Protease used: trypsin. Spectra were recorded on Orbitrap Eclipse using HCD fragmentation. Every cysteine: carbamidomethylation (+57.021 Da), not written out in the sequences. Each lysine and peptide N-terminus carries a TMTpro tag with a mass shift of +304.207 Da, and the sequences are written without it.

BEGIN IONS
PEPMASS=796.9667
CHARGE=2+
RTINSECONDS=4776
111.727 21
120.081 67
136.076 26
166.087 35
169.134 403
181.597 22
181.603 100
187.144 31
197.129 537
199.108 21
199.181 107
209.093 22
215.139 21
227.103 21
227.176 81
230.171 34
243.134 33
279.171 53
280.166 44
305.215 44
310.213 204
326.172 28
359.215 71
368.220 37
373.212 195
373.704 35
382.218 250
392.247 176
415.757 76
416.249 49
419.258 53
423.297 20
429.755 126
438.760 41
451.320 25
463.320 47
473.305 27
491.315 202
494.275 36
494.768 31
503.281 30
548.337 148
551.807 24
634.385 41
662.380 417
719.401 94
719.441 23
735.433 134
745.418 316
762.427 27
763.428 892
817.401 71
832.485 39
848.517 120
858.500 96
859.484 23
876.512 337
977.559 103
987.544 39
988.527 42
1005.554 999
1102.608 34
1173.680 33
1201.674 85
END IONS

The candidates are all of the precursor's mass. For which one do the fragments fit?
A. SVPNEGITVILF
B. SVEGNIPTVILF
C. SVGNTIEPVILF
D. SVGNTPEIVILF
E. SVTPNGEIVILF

C
b and y ions matched in the spectrum: 7 for A, 6 for B, 11 for C, 9 for D and 6 for E.

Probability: 0.99
Ion assignments: 120.081 F immonium, 166.087 y1, 169.134 internal PV-28, 187.144 internal TI-28, 197.129 internal PV, 199.108 internal EP-28, 199.181 internal IL-28, 209.093 internal EP-18, 215.139 internal TI, 227.103 internal EP, 227.176 internal IL, 243.134 internal IE, 279.171 y2, 305.215 cleaved tag, 310.213 internal PVI, 326.172 internal EPV, 392.247 b1, 423.297 internal PVIL, 463.320 a2, 473.305 b2-18, 491.315 b2, 548.337 b3, 634.385 a4, 662.380 b4, 735.433 a5, 745.418 b5-18, 763.428 b5, 848.517 a6, 858.500 b6-18, 859.484 b6-17, 876.512 b6, 977.559 a7, 987.544 b7-18, 988.527 b7-17, 1005.554 b7, 1102.608 b8, 1173.680 a9, 1201.674 b9